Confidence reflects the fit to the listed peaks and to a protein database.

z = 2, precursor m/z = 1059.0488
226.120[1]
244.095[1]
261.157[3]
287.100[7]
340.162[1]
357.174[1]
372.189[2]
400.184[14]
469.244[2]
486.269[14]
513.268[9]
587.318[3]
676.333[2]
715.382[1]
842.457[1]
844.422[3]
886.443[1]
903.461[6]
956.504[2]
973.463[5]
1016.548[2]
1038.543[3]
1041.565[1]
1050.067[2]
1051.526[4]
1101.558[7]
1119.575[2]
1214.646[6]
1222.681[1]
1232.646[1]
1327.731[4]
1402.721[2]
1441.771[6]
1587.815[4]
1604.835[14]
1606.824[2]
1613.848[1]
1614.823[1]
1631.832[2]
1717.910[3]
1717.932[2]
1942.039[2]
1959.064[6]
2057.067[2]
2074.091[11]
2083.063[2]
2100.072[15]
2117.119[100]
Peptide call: [+43.0058]-DQLIYNLLKEEQTPQNK - 85%
Modifications: carbamylation on the N-terminus
Calculated mass: 2116.0800 Da
Precursor mass error: +1.4 ppm
Intensity explained: 46%
Cleavages seen: 14 of 16
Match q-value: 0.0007
Protein match: L-lactate dehydrogenase A chain (LDHA, P00338)
Observed mass: 2116.083 Da
Annotation: y2 at 261.157; y4 at 486.269; y5 at 587.318; y6 at 715.382; y7 at 844.422; y8 at 973.463; y9 at 1101.558; y10 at 1214.646; y11 at 1327.731; y12 at 1441.771; y13 at 1604.835; y14 at 1717.910; y16 at 1959.064; b2 at 287.100; b3 at 400.184; b4 at 513.268; b5 at 676.333; b7 at 903.461; b8 at 1016.548; b11 at 1402.721; b13 at 1631.832; y4-17 at 469.244; y13-17 at 1587.815; y16-17 at 1942.039; a3 at 372.189; internal PQ at 226.120; internal PQN at 340.162

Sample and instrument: The sample comes from Homo sapiens. Protein cleavage by trypsin. Instrument for these spectra: Orbitrap Exploris 480. Fragment m/z values are singly charged equivalents where a charge could be assigned, and as recorded otherwise.